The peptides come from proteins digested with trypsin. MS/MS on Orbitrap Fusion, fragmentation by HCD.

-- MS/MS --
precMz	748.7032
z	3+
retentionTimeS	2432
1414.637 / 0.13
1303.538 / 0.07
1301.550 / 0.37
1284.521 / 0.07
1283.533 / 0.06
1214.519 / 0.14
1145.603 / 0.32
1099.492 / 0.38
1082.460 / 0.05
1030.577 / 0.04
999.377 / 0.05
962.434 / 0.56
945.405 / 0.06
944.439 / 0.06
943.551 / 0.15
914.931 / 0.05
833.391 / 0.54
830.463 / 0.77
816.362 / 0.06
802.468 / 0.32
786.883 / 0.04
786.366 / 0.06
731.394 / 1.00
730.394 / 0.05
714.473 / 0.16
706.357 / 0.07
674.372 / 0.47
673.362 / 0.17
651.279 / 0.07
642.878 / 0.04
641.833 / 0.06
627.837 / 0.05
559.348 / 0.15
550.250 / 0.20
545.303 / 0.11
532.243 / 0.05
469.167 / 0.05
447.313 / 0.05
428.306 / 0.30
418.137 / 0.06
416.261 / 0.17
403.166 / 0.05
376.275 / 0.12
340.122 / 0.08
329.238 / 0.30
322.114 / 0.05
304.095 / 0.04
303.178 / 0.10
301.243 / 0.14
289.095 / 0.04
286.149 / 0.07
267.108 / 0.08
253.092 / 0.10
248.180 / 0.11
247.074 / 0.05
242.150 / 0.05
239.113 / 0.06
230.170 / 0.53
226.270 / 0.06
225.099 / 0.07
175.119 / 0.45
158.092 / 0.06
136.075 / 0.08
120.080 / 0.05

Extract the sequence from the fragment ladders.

Precursor: m/z 748.7032; charge: 3+; neutral mass: 2243.088 Da.

Here is the y series, read from the C-terminus and starting from water plus a proton (19.018):
y1 175.119: +156.101 = R
y2 303.178: +128.059 = Q
y3 416.261: +113.083 = L/I
y4 545.303: +129.042 = E
y5 673.362: +128.059 = Q
y6 833.391: +160.029 = C(+57.02)
y7 962.434: +129.043 = E
y8 1099.492: +137.058 = H
y9 1214.519: +115.027 = D
y10 1301.550: +87.031 = S
y11 1414.637: +113.087 = L/I
End of the y ladder to MH+: 829.46 = residues left unassigned

b series, N-terminal end first, starting from the mass of a proton (1.007):
b1 329.238: +328.231 = V with the terminal +229.16
b2 428.306: +99.068 = V
b3 559.348: +131.042 = M
b4 674.372: +115.024 = D
b5 731.394: +57.022 = G
b6 830.463: +99.069 = V
b7 943.551: +113.088 = L/I
b8 1030.577: +87.026 = S
b9 1145.603: +115.026 = D

Match = [+229.1629]-VVMDGVISDHEC[+57.0215]QELQR, mass (calc.) = 2243.088 Da. Note that the steps do not separate L from I.

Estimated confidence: confident
Fragment matches:
m/z 731.394: b5
m/z 830.463: b6
m/z 962.434: y7
m/z 833.391: y6
m/z 230.170: intact tag
m/z 674.372: b4
m/z 175.119: y1
m/z 1099.492: y8
m/z 1301.550: y10
m/z 802.468: a6
m/z 1145.603: b9
m/z 329.238: b1
m/z 428.306: b2
m/z 550.250: y8^2
m/z 673.362: y5
m/z 416.261: y3
m/z 559.348: b3
m/z 943.551: b7
m/z 301.243: a1
m/z 1214.519: y9
m/z 1414.637: y11
m/z 545.303: y4
m/z 303.178: y2
m/z 253.092: internal DH
m/z 267.108: internal HE
m/z 340.122: internal SDH
m/z 286.149: y2-NH3
m/z 706.357: b11^2
m/z 225.099: internal DH-CO
m/z 1284.521: y10-NH3
m/z 651.279: y10^2
m/z 418.137: internal EC[+57.0215]Q
m/z 786.366: b12^2
m/z 816.362: y6-NH3
m/z 945.405: y7-NH3
m/z 641.833: b10^2
m/z 158.092: y1-NH3
m/z 1283.533: y10-H2O
m/z 239.113: internal HE-CO
m/z 322.114: internal SDH-H2O
m/z 242.150: internal LQ
m/z 247.074: internal MD
m/z 469.167: internal SDHE
m/z 1082.460: y8-NH3
m/z 403.166: internal VMDG
m/z 1030.577: b8
m/z 304.095: internal MDG
m/z 289.095: internal C[+57.0215]Q